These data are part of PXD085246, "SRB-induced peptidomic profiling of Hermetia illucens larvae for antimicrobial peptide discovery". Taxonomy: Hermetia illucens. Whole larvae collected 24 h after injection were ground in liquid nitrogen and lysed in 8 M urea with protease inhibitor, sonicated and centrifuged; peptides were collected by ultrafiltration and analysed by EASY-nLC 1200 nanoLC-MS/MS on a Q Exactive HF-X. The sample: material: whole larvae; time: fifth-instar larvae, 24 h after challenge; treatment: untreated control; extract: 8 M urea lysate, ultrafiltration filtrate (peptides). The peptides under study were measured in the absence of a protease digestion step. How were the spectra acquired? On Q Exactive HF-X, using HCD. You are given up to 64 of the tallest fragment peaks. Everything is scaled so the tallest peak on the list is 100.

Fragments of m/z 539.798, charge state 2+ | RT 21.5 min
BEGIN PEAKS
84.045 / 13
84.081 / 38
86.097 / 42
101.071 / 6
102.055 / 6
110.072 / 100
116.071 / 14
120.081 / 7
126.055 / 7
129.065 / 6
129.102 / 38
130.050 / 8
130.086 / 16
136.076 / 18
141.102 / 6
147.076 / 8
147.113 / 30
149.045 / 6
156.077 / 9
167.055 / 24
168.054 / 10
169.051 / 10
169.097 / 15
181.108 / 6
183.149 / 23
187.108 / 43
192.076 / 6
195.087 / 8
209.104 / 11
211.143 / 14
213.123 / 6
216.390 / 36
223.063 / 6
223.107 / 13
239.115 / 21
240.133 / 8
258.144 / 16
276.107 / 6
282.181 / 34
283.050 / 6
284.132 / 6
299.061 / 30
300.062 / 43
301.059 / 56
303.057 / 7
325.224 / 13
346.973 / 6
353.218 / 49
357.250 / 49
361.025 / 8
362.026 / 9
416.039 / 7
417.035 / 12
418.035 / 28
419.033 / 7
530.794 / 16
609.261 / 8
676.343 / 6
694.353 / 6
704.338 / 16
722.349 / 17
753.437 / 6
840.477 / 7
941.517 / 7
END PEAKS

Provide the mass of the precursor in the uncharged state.
Multiplying (m/z − 1.00728) by 2 gives a neutral mass of 1077.581 Da.

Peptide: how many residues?
It contains 10 residues.

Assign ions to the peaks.
| m/z | ion |
|---|---|
| 147.113 | y1+ |
| 357.250 | y3+ |
| 753.437 | y7+ |
| 840.477 | y8+ |
| 941.517 | y9+ |
| 239.115 | b2+ |
| 609.261 | b6+ |
| 722.349 | b7+ |
| 129.102 | y1-H2O+ |
| 130.086 | y1-NH3+ |
| 704.338 | b7-H2O+ |
| 694.353 | a7+ |
| 530.794 | precursor-H2O++ |
| 84.045 | E-H2O immonium |
| 84.081 | K-NH3 immonium |
| 86.097 | L/I immonium |
| 102.055 | E immonium |
| 110.072 | H immonium |

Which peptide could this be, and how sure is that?
1. HTSPEGIPIK, 99%

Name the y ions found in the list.
y1, y3, y7, y8 and y9.